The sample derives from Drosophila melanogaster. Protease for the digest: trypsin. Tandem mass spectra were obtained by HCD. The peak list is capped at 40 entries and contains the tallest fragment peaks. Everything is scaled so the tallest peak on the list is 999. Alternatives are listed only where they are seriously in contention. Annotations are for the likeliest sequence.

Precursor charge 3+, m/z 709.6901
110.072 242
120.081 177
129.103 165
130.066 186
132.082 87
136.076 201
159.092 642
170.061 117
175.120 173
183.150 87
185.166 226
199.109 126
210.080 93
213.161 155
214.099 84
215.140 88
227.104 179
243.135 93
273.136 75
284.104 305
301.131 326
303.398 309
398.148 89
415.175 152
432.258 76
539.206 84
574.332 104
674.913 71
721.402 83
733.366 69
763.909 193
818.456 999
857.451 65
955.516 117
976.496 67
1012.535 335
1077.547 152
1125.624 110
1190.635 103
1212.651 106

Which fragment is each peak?
y1 = 175.120; y4 = 432.258; y6 = 574.332; y7 = 721.402; y8 = 818.456; y9 = 955.516; y10 = 1012.535; y11 = 1125.624; y12 = 1212.651; y16++ = 763.909; b2 = 301.131; b3 = 415.175; b2-NH3 = 284.104; b3-NH3 = 398.148; a2 = 273.136; immonium H = 110.072; immonium F = 120.081; immonium W = 159.092

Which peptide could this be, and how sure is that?
- WNNWGGSLSIGHPFAATGVR (0.99)

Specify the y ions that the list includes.
y1, y4, y6, y7, y8, y9, y10, y11, y12 and y16.

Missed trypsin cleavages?
Missed sites: 0.

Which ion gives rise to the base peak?
m/z 818.456 represents y8, namely the last 8 residues (PFAATGVR), charge 1+.

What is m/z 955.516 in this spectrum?
The identity of the m/z 955.516 peak is y9: the last 9 residues (HPFAATGVR), charge 1+.